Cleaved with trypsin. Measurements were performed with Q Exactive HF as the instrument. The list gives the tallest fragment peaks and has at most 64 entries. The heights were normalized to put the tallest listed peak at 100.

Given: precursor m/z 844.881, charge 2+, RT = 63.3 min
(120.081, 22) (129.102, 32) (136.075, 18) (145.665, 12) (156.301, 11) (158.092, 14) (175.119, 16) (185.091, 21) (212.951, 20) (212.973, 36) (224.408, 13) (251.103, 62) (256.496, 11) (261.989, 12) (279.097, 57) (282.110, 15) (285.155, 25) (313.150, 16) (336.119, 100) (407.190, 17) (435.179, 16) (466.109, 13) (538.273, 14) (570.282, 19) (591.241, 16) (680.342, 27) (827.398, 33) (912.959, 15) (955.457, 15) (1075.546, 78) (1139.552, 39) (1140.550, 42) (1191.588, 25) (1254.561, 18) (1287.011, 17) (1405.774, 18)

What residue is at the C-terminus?
Arginine, R.

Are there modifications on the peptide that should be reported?
Yes, this peptide has oxidation on M14.

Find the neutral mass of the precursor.
Applying (m/z − 1.00728) × 2 yields 1687.747 Da.

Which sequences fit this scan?
1) DYGVDPSQFSGTLM(ox)R	confident

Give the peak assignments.
175.12 y1, 680.34 y6, 827.40 y7, 955.46 y8, 1139.55 y10, 570.28 y10^2, 1254.56 y11, 279.10 b2, 336.12 b3, 435.18 b4, 158.09 y1-17, 1075.55 y10-64, 251.10 a2, 407.19 a4, 185.09 int(PS), 313.15 int(PSQ), 120.08 immonium F, 136.08 immonium Y, 1140.55 y10 iso1

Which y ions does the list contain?
y1, y6, y7, y8, y10 and y11.

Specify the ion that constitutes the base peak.
The annotation at m/z 336.119 is b3, which stands for the first 3 residues (DYG), charge 1+.

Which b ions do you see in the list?
b2, b3 and b4.